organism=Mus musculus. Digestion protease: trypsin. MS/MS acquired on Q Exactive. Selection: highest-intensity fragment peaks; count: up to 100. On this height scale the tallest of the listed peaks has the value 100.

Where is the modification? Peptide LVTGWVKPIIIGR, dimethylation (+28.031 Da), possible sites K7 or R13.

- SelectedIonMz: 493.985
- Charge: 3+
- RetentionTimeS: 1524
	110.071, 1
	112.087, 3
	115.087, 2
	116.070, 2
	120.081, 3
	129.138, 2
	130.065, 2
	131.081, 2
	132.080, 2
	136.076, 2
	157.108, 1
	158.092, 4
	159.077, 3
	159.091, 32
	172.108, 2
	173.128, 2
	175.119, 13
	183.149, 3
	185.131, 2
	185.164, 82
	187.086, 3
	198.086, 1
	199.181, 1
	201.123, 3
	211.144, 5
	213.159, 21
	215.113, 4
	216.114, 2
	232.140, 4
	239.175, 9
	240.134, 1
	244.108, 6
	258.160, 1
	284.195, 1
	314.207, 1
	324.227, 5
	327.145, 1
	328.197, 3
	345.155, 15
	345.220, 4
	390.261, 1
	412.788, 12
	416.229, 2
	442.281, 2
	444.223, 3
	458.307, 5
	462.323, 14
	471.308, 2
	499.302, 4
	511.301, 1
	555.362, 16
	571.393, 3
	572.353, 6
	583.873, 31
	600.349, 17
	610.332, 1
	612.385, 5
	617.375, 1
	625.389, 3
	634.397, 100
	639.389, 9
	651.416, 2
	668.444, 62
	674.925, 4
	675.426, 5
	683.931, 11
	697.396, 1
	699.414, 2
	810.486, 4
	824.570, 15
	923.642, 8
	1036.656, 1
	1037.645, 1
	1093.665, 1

The site is K7: LVTGWVK[+28.0313]PIIIGR. Looking at y1+ at 175.119, y4+ at 458.307 and y6+ at 668.444, the match is with K7, not with R13.

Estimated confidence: 0.90
Explained peaks: [(112.087, "Imm-R-NH3"), (131.081, "int(TG-CO)"), (157.108, "y1-H2O+"), (158.092, "y1-NH3+"), (159.077, "int(TG)"), (159.091, "Imm-W"), (173.128, "int(VT-CO)"), (175.119, "y1+"), (183.149, "int(PI-CO)"), (185.164, "a2+"), (201.123, "int(VT)"), (211.144, "int(PI)"), (213.159, "b2+"), (215.113, "y2-NH3+"), (216.114, "int(GW-CO)"), (232.140, "y2+"), (244.108, "int(GW)"), (284.195, "int(IIG)"), (314.207, "b3+"), (324.227, "int(PII)"), (327.145, "int(TGW-H2O)"), (328.197, "y3-NH3+"), (345.155, "int(TGW)"), (345.220, "y3+"), (412.788, "y7++"), (442.281, "int(WVK[+28.0313])"), (444.223, "int(VTGW)"), (458.307, "y4+"), (462.323, "y8++"), (499.302, "int(GWVK[+28.0313])"), (555.362, "y9++"), (571.393, "y5+"), (583.873, "y10++"), (625.389, "y11-H2O++"), (634.397, "y11++"), (651.416, "y6-NH3+"), (668.444, "y6+"), (674.925, "y12-H2O++"), (675.426, "y12-H2O++ iso1"), (683.931, "y12++"), (824.570, "y7+"), (923.642, "y8+")]